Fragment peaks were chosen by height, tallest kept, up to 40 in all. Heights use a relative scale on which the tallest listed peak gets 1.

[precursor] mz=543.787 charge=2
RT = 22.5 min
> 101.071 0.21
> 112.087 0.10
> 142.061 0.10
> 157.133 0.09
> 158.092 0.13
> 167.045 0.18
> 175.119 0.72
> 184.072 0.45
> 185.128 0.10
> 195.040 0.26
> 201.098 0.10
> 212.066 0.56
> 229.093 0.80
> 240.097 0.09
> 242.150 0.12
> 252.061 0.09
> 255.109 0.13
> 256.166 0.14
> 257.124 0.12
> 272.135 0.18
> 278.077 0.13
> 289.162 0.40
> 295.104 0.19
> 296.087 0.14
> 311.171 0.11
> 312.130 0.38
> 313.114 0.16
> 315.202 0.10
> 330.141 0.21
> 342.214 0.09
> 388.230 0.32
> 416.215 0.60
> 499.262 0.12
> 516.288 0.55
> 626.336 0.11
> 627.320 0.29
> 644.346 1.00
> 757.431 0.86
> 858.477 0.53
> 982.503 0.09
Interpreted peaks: 175.12 y1+; 289.16 y2+; 388.23 y3+; 516.29 y4+; 644.35 y5+; 757.43 y6+; 858.48 y7+; 229.09 b2+; 330.14 b3+; 158.09 y1-NH3+; 272.14 y2-NH3+; 499.26 y4-NH3+; 627.32 y5-NH3+; 212.07 b2-NH3+; 312.13 b3-H2O+; 313.11 b3-NH3+; 201.10 a2+; 242.15 LQ internal; 257.12 QQ internal; 101.07 Q immonium; 112.09 R-NH3 immonium
Best hit: NNTLQQVNR
Match confidence: firm
Chemical formula: C43H75N17O16
Calculated mass: 1085.5578 Da
Bonds covered: 7 of 8
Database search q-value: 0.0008
Measured neutral mass: 1085.559 Da
Cleavage: one end was not made by the enzyme

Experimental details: The sample analysed here came from Synechococcus elongatus PCC 7942 = FACHB-805. Digestion of the proteins employed trypsin. The spectra were recorded on Q Exactive.